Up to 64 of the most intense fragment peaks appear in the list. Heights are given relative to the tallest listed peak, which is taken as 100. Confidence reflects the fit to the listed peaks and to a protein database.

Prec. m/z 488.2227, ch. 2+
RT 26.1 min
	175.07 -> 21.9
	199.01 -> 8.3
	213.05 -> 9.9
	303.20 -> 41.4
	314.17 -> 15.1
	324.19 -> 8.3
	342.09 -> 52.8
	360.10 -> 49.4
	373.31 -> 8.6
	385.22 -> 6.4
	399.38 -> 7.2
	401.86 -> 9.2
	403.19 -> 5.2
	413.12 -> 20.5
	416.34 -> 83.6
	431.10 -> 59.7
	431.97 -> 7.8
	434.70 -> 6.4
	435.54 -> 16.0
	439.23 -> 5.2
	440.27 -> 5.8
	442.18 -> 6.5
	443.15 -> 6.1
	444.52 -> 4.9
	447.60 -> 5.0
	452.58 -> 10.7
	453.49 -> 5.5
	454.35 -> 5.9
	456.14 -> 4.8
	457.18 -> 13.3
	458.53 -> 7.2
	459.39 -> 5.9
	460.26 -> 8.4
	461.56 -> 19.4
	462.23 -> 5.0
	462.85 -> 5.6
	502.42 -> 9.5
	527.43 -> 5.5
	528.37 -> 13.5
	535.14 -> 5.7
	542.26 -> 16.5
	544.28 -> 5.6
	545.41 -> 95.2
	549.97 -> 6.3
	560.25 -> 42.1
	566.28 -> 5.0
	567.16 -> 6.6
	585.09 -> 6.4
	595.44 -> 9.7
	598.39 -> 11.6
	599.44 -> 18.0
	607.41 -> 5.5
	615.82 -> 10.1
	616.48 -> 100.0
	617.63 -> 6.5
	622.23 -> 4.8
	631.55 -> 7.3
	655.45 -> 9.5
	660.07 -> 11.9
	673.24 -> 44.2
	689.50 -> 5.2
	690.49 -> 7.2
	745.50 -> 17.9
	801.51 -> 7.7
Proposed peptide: [+27.9949]-DSEAELQR
Chance of being right: 0.90
Also possible: none close
Chemical formula: C38H62N12O18
Calculated monoisotopic mass: 974.4305 Da
Mass error: +0.4 ppm
Intensity explained: 70%
Backbone bonds with an ion: 6 of 7
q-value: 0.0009
Residues whose order the peaks leave open: D1-S2
Annotated peaks: {"175.07": "y1+", "213.05": "b2-H2O+", "303.20": "y2+", "342.09": "b3-H2O+", "360.10": "b3+", "373.31": "y6++", "403.19": "a4+", "413.12": "b4-H2O+", "416.34": "y3+", "431.10": "b4+", "431.97": "b4+ M+1", "527.43": "y4-H2O+", "528.37": "y4-NH3+", "542.26": "b5-H2O+", "545.41": "y4+", "560.25": "b5+", "598.39": "y5-H2O+", "599.44": "y5-NH3+", "616.48": "y5+", "617.63": "y5+ M+1", "673.24": "b6+", "745.50": "y6+", "801.51": "b7+"}

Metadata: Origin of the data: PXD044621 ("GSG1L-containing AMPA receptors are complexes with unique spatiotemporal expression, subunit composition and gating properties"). The sample comes from Rattus norvegicus. Conditions of this sample: material: brain membranes; extract: affinity purified protein complexes, in-gel tryptic digest. Protease: trypsin. Mass spectrometer used: LTQ Orbitrap Elite. Low-resolution MS/MS; allow 0.5 m/z on fragment masses.